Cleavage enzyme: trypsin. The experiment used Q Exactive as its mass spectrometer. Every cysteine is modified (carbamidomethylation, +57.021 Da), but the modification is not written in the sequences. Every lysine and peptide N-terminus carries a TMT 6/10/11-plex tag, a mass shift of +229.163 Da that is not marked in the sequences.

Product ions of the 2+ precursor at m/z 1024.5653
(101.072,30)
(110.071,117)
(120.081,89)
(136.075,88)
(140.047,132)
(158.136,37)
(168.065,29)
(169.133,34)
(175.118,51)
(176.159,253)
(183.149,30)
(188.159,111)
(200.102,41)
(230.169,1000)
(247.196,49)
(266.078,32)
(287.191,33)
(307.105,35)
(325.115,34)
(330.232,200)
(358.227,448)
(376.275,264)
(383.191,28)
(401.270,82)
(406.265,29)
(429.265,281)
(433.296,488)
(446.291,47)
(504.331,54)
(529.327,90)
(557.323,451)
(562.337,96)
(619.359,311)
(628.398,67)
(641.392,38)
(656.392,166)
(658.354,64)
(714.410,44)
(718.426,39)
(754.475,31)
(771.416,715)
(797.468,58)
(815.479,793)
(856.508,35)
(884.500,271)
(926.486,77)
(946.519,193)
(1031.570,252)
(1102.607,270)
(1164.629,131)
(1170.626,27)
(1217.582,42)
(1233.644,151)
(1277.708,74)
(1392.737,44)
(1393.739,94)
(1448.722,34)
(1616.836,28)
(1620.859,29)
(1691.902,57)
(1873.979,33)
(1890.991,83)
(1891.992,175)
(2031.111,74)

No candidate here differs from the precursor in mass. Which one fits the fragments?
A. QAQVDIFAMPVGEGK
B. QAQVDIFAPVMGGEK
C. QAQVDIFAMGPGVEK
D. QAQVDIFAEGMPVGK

QAQVDIFAMPVGEGK, candidate A. For the b and y ions, the match counts are 19 for A, 15 for B, 15 for C and 14 for D.

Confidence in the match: 99%
Fragment matches: 230.169 is cleaved tag | 815.479 is y6 | 771.416 is b5 | 433.296 is y2 | 557.323 is b3 | 358.227 is b1 | 619.359 is y4 | 429.265 is b2 | 884.500 is b6 | 1102.607 is b8 | 376.275 is y1 | 1031.570 is b7 | 330.232 is a1 | 946.519 is y7 | 656.392 is b4 | 1233.644 is b9 | 1164.629 is y9 | 562.337 is y3 | 529.327 is a3 | 120.081 is Imm-F | 401.270 is a2 | 1277.708 is y10 | 628.398 is a4 | 797.468 is y6-H2O | 1392.737 is y11 | 200.102 is int AQ | 718.426 is y5 | 856.508 is a6 | 101.072 is Imm-Q | 383.191 is int PVGE